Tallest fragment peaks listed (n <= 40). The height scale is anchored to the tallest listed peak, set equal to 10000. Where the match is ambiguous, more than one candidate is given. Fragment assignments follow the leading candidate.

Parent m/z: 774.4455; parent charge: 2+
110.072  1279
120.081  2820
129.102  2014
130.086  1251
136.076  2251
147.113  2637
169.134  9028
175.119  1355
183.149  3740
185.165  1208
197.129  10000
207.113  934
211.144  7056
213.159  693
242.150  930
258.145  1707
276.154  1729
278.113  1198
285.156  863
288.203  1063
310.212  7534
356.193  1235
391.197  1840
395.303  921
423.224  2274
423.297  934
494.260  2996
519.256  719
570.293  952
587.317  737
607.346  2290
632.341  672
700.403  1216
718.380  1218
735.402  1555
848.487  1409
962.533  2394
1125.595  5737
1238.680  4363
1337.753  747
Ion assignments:
120.081,imm. F
129.102,y1-H2O
130.086,y1-NH3
136.076,imm. Y
147.113,y1
169.134,internal-PV-CO
183.149,a2
185.165,internal-VI-CO
197.129,internal-PV
211.144,b2
213.159,internal-VI
242.150,internal-IQ
258.145,y2-H2O
276.154,y2
278.113,internal-YN
310.212,b3
356.193,internal-NIQ
391.197,internal-IYN
395.303,a4
423.224,y3
423.297,b4
494.260,y4
519.256,internal-YNIQ
587.317,internal-PVIYN
607.346,y5
700.403,b6
718.380,y6-NH3
735.402,y6
848.487,y7
962.533,y8
1125.595,y9
1238.680,y10
1337.753,y11
Proposed peptide: IPVIYNIQLAFEK
Probability: 0.99
Next best: none
Mods: none
Explained intensity: 93%
Measured neutral mass: 1546.876 Da

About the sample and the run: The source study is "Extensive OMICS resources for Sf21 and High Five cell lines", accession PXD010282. The study's record names Spodoptera frugiperda and Trichoplusia ni. Recorded for this sample: strain: Sf21; material: cells; extract: tryptic peptides, high pH reversed-phase prefractionated; method: MaxQuant Andromeda peak list, HCD FTMS. Cleavage enzyme: trypsin. Multiply charged fragments may be listed at their singly charged m/z, since the data were charge-deconvoluted.